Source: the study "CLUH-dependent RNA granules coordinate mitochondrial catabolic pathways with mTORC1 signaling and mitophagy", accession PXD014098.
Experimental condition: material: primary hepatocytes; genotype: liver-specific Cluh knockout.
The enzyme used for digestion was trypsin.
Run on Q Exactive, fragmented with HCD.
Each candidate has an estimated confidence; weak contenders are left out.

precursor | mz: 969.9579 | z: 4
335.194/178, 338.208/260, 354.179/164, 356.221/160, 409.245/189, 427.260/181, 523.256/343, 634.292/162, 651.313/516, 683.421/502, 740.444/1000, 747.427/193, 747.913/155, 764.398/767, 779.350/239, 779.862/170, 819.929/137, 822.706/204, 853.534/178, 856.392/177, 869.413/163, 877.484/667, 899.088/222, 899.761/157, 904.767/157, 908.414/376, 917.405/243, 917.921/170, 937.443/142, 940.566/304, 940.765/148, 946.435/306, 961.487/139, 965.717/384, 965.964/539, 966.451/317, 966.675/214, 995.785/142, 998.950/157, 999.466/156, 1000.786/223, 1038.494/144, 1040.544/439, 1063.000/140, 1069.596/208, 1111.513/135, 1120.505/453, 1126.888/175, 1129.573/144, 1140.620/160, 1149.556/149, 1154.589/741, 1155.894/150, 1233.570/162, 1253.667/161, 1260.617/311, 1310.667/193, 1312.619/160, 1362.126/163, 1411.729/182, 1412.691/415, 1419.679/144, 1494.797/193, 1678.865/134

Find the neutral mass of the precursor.
Multiplying (m/z − 1.00728) by 4 gives a neutral mass of 3875.802 Da.

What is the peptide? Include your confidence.
1) [-17.0265]-QITQSGRDFIMHC[+57.0215]FEYKDPETGVNYLIQGMTSK, secure, 99%

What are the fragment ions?
mz,ion
335.194,y3 +TSK
523.256,y5 +GM
651.313,y6 +Q
764.398,y7 +I
877.484,y8 +L
1040.544,y9 +Y
1154.589,y10 +N
1253.667,y11 +V
1310.667,y12 +G
1411.729,y13 +T
869.413,b8
1129.573,b10 +FI
1260.617,b11 +M
779.350,b13^2 +HC[+57.0215]
917.405,b15^2 +FE
998.950,b16^2 +Y
1063.000,b17^2 +K
1120.505,b18^2 +D
1233.570,b20^2 +PE
822.706,b20^3
856.392,b21^3 +T
1362.126,b23^2 +GV
908.414,b23^3
946.435,b24^3 +N
1000.786,b25^3 +Y
1038.494,b26^3 +L
634.292,y6-17
999.466,b9-17
1111.513,b18-18^2
965.717,parent-17^4
965.964,parent-17^4 M+1

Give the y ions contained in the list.
y3, y5, y6, y7, y8, y9, y10, y11, y12 and y13.

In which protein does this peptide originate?
Peroxisomal coenzyme A diphosphatase NUDT7 (Nudt7, Q99P30), residues 162 to 194.

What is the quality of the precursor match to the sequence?
Against the calculated m/z of 969.9562, the error is +1.7 ppm.

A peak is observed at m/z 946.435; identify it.
The signal at m/z 946.435 is annotated b24^3: the first 24 residues (QITQSGRDFIMHCFEYKDPETGVN), charge 3+.